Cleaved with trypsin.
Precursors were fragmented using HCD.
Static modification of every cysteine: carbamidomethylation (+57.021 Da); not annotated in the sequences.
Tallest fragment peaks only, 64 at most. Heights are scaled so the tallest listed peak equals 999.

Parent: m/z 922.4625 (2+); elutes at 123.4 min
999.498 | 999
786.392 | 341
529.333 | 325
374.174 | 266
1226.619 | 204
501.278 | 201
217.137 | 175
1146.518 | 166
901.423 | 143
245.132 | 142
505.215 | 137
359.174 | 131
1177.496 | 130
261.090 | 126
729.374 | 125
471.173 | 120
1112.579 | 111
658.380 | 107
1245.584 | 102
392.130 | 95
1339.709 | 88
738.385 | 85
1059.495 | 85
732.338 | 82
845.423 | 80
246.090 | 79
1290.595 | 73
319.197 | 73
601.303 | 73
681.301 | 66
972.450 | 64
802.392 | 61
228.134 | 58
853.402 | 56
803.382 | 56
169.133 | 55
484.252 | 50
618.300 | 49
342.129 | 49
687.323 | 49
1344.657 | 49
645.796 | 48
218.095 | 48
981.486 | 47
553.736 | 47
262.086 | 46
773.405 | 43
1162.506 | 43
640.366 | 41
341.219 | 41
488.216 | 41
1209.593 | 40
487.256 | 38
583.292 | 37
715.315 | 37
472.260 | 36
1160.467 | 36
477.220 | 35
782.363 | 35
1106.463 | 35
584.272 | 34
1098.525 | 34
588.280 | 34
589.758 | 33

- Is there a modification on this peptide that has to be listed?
  No modifications to list.

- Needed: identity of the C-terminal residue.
  Lysine (K).

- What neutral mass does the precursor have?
  Neutral mass = 2 × (m/z − 1.00728) = 1842.910 Da.

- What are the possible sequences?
  IMEMLNIPEDEPITAK [0.99]

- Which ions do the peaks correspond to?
  999.498 [y9]; 529.333 [y5]; 374.174 [b3]; 1226.619 [y11]; 217.137 [a2]; 245.132 [b2]; 505.215 [b4]; 359.174 [MLN internal]; 261.090 [ME internal]; 471.173 [PEDE internal]; 1112.579 [y10]; 658.380 [y6]; 392.130 [MEM internal]; 1339.709 [y12]; 732.338 [b6]; 845.423 [b7]; 319.197 [y3]; 228.134 [LN internal]; 618.300 [b5]; 342.129 [PED internal]; 981.486 [y9-H2O]; 773.405 [y7]; 640.366 [y6-H2O]; 341.219 [LNI internal]; 488.216 [EMLN internal]; 1209.593 [y11-NH3]; 715.315 [b6-NH3]; 472.260 [MLNI internal]; 477.220 [a4]
Probably mixed in: NM[Oxidation]ITGAAQMDGAILVVSSADGPM[Oxidation]PQTR, 3+, precursor 921.78. Ions: 262.086 [b2]; 501.278 [y4]; 802.392 [y7]; 1106.463 [b11]; 1162.506 [y11]; 1177.496 [b12]